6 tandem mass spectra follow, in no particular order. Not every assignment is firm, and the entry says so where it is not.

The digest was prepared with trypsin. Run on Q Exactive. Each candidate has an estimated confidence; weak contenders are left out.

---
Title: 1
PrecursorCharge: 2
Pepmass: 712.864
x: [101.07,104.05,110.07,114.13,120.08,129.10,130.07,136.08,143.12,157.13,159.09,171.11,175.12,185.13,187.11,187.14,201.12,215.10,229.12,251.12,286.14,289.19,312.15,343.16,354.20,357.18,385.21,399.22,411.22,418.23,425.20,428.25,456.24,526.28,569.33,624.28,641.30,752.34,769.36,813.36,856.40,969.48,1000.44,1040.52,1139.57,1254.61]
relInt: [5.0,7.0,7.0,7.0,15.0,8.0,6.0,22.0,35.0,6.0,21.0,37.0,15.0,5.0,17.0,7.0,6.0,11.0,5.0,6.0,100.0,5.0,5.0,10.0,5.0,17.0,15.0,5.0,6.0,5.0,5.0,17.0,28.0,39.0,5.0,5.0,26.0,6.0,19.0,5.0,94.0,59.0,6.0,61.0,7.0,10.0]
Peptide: GLDVAISQN[Deamidated]GFFR, 99%
Modified residues: deamidation on N9; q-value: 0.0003; Measured neutral mass: 1423.713 Da
Interpreted peaks: y1 (175.12), y4 (526.28), y5 (641.30), y6 (769.36), y7 (856.40), y8 (969.48), y9 (1040.52), y11 (1254.61), b2 (171.11), b3 (286.14), b4 (385.21), b5 (456.24), b6 (569.33), y5-17 (624.28), y6-17 (752.34), a2 (143.12), a5 (428.25), internal AI-28 (157.13), internal AI (185.13), internal DV-28 (187.11), internal IS (201.12), internal DV (215.10), internal LD (229.12), internal LDVA (399.22), imm Q (101.07), imm F (120.08)

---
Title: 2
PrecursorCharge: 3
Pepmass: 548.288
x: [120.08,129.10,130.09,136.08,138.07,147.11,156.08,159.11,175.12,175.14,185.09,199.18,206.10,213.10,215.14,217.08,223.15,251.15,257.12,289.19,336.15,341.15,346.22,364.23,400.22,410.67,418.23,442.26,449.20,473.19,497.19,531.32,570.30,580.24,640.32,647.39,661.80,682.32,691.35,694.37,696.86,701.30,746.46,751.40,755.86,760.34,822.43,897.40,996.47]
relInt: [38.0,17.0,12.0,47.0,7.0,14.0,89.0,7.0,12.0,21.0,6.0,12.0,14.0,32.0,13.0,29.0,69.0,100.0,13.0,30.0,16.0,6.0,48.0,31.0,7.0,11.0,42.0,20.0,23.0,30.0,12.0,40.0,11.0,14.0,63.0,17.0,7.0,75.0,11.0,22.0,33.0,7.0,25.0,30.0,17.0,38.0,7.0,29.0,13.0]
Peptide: HLLPSVVHYQQQGH, 99%
Modified residues: none; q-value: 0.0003; Measured neutral mass: 1641.842 Da
Interpreted peaks: y1 (156.08), y2 (213.10), y3 (341.15), y6 (760.34), y7 (897.40), y7(2+) (449.20), y8 (996.47), y11(2+) (640.32), y12(2+) (696.86), b2 (251.15), b3 (364.23), b6 (647.39), b7 (746.46), b8(2+) (442.26), y1-18 (138.07), y5-17 (580.24), b3-18 (346.22), a2 (223.15), internal PS (185.09), internal QQ (257.12), imm Y (136.08)

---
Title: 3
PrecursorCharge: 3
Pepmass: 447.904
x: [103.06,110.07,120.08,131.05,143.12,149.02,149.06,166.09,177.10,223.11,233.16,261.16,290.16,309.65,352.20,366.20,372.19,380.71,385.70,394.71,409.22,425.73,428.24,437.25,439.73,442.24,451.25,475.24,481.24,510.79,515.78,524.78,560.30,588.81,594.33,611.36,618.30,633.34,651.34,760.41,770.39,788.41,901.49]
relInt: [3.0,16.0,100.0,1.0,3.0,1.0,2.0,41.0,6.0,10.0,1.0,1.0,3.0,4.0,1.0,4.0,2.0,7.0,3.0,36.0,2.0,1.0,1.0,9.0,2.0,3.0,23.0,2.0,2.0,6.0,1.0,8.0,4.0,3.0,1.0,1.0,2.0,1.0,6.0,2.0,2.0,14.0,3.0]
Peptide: GIHTLEHLFAGF, 99%
Modified residues: none; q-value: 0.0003; Measured neutral mass: 1340.690 Da
Interpreted peaks: y1 (166.09), y2 (223.11), b4 (409.22), b6 (651.34), b7 (788.41), b7(2+) (394.71), b8 (901.49), b8(2+) (451.25), b9(2+) (524.78), b10(2+) (560.30), b11(2+) (588.81), b3-18 (290.16), b6-18 (633.34), b7-18 (770.39), b7-18(2+) (385.70), b8-18(2+) (442.24), b9-18(2+) (515.78), a2 (143.12), a7 (760.41), internal LF-28 (233.16), internal LF (261.16), internal IHT (352.20), internal HTLE (481.24), imm H (110.07), imm F (120.08)

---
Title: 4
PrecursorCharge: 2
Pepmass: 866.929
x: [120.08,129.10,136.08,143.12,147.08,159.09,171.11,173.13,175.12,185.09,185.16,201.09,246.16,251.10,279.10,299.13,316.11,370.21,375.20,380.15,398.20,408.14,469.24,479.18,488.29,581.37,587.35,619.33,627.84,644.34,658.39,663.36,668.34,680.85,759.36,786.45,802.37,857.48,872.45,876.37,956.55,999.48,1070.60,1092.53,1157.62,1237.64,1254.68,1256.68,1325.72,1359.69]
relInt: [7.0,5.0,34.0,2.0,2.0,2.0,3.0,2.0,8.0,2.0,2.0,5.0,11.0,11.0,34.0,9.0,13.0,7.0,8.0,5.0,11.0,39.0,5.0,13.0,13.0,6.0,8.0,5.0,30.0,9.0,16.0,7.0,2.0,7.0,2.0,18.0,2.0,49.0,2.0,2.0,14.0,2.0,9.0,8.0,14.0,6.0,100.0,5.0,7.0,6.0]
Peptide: none found
Measured neutral mass: 1731.843 Da

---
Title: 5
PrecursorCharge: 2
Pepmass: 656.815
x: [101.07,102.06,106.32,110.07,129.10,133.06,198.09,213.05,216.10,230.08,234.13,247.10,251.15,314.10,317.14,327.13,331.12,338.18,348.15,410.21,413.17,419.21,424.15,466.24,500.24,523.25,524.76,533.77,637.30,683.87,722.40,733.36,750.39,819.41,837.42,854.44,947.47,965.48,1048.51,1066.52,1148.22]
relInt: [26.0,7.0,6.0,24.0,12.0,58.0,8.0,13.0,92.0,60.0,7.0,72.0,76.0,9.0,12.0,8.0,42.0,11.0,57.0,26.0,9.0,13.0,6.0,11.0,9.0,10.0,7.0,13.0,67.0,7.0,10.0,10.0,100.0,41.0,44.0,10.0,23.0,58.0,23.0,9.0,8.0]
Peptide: LHSQGNLSQTNN, 99%
Modified residues: none; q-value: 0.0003; Measured neutral mass: 1311.615 Da
Interpreted peaks: y1 (133.06), y2 (247.10), y3 (348.15), b2 (251.15), b3 (338.18), b4 (466.24), b6 (637.30), b7 (750.39), b8 (837.42), b8(2+) (419.21), b9 (965.48), b10 (1066.52), b10(2+) (533.77), y2-17 (230.08), y3-17 (331.12), b7-17 (733.36), b8-18 (819.41), b8-18(2+) (410.21), b9-18 (947.47), b10-18 (1048.51), b10-18(2+) (524.76), a7 (722.40), internal SQ-18 (198.09), internal SQ (216.10), internal SQT (317.14), imm Q (101.07), imm H (110.07)

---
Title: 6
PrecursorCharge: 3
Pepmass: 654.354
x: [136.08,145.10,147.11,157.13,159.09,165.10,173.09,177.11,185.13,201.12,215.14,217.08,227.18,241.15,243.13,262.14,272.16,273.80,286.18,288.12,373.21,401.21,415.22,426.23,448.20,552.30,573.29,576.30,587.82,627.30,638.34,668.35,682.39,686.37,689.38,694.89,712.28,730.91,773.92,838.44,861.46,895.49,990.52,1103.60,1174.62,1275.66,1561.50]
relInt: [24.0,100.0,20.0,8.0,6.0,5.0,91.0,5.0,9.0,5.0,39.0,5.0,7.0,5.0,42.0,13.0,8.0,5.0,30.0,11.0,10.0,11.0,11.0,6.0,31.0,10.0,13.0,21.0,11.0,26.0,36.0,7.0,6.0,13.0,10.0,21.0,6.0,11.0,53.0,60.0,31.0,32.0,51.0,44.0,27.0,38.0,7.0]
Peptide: no reliable match
Measured neutral mass: 1960.040 Da